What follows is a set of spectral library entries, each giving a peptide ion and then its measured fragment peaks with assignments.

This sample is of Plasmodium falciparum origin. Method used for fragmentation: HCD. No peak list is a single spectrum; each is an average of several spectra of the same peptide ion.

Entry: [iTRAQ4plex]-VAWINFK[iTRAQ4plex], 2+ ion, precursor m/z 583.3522
145.109 : 999 "tag ion"
291.216 : 948 "y1"
552.328 : 597 "y3"
438.285 : 508 "y2"
665.413 : 344 "y4"
473.301 : 265 "a3"
315.216 : 246 "b2"
244.178 : 236 "b1"
922.530 : 230 "y6"
501.295 : 229 "b3"
110.072 : 222
216.183 : 199 "a1"
159.092 : 188 "W immonium"
136.076 : 170
1021.598 : 162
851.490 : 147 "y5"
258.124 : 128 "internal AW"
535.301 : 125 "y3-NH3"
175.119 : 118
404.300 : 118
228.183 : 97
612.386 : 83
378.248 : 77
614.381 : 77 "b4"
402.248 : 65
357.194 : 62
272.176 : 59 "internal WI-CO"
228.135 : 57 "internal IN"
348.237 : 55
457.304 : 55
129.102 : 54
388.269 : 53
130.065 : 52
259.152 : 48
728.424 : 46 "b5"
246.193 : 46
301.200 : 45
187.087 : 43
133.043 : 43
372.238 : 43
201.124 : 41
563.297 : 40
444.296 : 39
518.273 : 37
448.268 : 37
132.081 : 37
676.382 : 36
258.194 : 36
234.124 : 35
414.216 : 35 "internal WIN"
169.134 : 34
230.130 : 34 "internal AW-CO"
287.221 : 33 "a2"
371.210 : 32 "internal AWI"
230.199 : 30
127.087 : 29
143.109 : 29
586.386 : 28 "a4"
183.113 : 27
300.172 : 26 "internal WI"
905.514 : 26
648.387 : 25 "y4-NH3"
143.103 : 25
229.119 : 25
Confidence: 99%